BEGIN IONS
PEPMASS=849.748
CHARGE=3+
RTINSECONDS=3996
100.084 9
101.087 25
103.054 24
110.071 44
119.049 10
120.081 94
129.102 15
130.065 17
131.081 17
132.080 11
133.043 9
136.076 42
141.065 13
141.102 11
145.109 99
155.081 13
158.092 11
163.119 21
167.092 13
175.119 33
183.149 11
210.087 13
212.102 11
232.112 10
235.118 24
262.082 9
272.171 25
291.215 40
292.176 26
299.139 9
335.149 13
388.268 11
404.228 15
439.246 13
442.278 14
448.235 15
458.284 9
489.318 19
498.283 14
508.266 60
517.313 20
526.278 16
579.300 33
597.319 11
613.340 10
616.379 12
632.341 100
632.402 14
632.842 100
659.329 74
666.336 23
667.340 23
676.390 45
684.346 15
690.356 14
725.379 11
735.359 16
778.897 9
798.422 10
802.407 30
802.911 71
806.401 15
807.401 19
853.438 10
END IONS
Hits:
  [+144.1021]-FFSASC[+57.0215]VPGADK[+144.1021]GQFPNLC[+57.0215]R picked at isotope +1 | tentative, 45%
  [+144.1021]-FFSASC[+57.0215]VPGADK[+144.1021]GQ[+0.9840]FPNLC[+57.0215]R | doubtful, 15%
  another sequence or form | tentative, 40%
The extra dalton could be deamidation or an isotope peak.
Observed mass: 2546.222 Da (M+1 peak)
Assigned peaks under the best match:
120.081 → Imm-F
133.043 → Imm-C(cam)
145.109 → whole tag
158.092 → y1-NH3
175.119 → y1
292.176 → b1
335.149 → y2
439.246 → b2
448.235 → y3
458.284 → int K[+144.1021]GQ
498.283 → a3
508.266 → b3-H2O
526.278 → b3
579.300 → b4-H2O
597.319 → b4
613.340 → int PGADK[+144.1021]
632.341 → y9^2
632.842 → y9^2+i
659.329 → y5
666.336 → b5-H2O
667.340 → b5-H2O+i
684.346 → b5
725.379 → y11^2
802.407 → y13^2
802.911 → y13^2+i
806.401 → y6
807.401 → y6+i

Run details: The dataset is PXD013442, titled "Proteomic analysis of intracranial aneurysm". Source organism: Homo sapiens. Experimental condition: material: brain vessel tissue; groups in itraq mix: control and three intracranial aneurysm subgroups (pooled). The sample was digested using trypsin. Note that the data were acquired on LTQ Orbitrap with HCD fragmentation.